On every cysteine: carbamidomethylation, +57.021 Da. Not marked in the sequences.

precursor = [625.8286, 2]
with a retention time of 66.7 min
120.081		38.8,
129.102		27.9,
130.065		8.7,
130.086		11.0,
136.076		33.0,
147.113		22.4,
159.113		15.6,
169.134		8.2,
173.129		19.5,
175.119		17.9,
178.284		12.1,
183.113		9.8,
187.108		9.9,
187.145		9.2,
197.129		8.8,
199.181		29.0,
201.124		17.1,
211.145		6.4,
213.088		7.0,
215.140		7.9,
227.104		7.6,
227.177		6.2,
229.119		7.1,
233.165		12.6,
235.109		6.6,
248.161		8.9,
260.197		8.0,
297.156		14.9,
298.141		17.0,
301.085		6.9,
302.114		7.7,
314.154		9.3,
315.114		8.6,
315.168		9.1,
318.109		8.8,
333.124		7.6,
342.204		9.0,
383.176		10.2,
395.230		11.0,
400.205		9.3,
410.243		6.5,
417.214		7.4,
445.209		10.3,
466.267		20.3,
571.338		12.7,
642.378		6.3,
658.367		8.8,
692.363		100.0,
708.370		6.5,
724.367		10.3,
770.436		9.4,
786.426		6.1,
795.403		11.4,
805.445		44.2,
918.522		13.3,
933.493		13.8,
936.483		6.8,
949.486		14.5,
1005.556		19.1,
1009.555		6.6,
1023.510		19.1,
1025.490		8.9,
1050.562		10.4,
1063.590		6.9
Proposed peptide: GGMSLLPEAFTK (99%)
Elemental formula: C56H91N13O17S | Precursor error: +4.0 ppm | Share of listed intensity explained: 39% | Residues whose order the peaks leave open: G1-M3, P7-E8
Peak identities: y6 (692.36), y7 (805.45), imm(F) (120.08), y1-H2O (129.10), y1 (147.11), y4 (466.27), y9 (1005.56), internal PEA (298.14), y1-NH3 (130.09), y3 (395.23), internal PEAF (445.21), y2 (248.16), b4-H2O (315.11), b4 (333.12)

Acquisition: Experimental condition: organism: Colpophyllia natans; material: coral nubbin (tissue with skeleton). The proteins underwent trypsin digestion. The mass spectrometer used for acquisition was Orbitrap Fusion Lumos.